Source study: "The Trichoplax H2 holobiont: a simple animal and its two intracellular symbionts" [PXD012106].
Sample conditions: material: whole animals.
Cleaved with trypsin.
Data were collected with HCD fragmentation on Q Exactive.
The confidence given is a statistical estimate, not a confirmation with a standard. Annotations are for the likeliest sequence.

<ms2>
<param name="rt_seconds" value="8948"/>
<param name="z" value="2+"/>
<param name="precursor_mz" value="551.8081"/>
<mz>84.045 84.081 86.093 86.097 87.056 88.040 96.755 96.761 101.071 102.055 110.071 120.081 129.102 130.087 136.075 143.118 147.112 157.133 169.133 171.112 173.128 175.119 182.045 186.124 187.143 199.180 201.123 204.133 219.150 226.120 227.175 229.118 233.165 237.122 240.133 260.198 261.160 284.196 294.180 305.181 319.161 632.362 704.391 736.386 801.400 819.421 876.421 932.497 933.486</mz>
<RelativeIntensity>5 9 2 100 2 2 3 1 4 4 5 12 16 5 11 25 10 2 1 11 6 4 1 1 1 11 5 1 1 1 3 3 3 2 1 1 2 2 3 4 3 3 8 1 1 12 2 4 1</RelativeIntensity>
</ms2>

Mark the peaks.
y1 +K at 147.112, y3 +SA at 305.181, y7 at 704.391, y8 +D at 819.421, y9 +I at 932.497, b2 +GL at 171.112, b3 +I at 284.196, y1-H2O at 129.102, y1-NH3 at 130.087, y2-NH3 at 201.123, a2 at 143.118, internal LI-CO at 199.180, internal LI at 227.175, internal ID at 229.118, immonium Q-NH3 at 84.045, immonium K-NH3 at 84.081, immonium L/I at 86.097, immonium D at 88.040, immonium Q at 101.071

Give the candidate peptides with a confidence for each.
GLIDGTLQSAK
Confidence: high, 99%

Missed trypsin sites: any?
No missed sites.

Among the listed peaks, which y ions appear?
y1, y3, y7, y8 and y9.

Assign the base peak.
The peak at m/z 86.097 is immonium L/I: the immonium ion of leucine or isoleucine.